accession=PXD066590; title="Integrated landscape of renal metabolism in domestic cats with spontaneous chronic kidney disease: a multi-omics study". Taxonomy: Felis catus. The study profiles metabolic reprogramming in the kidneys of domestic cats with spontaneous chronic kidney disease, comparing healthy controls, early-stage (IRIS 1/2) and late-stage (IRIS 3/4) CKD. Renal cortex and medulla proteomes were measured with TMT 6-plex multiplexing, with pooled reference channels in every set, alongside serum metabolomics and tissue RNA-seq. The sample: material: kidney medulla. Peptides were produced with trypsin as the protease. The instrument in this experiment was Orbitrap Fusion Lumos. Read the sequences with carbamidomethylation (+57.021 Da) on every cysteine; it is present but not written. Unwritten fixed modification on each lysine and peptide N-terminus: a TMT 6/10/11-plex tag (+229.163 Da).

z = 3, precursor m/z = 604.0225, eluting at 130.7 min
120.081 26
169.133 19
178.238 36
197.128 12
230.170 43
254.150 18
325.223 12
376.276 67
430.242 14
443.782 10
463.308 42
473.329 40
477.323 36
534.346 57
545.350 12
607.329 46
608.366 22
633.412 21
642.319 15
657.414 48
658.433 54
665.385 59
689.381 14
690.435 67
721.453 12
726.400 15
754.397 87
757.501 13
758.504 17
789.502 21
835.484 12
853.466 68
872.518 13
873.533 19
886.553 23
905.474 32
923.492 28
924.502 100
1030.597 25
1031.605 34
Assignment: TEFFVAPVGVASK, very high, 99%
Mass error: +0.8 ppm
Share of listed intensity explained: 57%
Bond coverage: 10 of 12
From protein: Ladinin-1 (LAD1, A0ABI7W7U8)
Protein's organism: Felis catus
Peak labels: {"imm. F": 120.081, "internal-PV-CO": 169.133, "internal-PV": 197.128, "whole tag": 230.170, "internal-PVG": 254.150, "y1": 376.276, "y7^2": 443.782, "y2": 463.308, "y3": 534.346, "b3": 607.329, "y4": 633.412, "y5": 690.435, "a4": 726.400, "b4": 754.397, "y6": 789.502, "b5": 853.466, "y7": 886.553, "b6": 924.502}
Probable co-eluting peptide: TLTIVDTGIGMTK [z=3] - y2 477.323, b3 545.350, y3 608.366, b4 658.433, y4 665.385, b5 757.501, b8 1030.597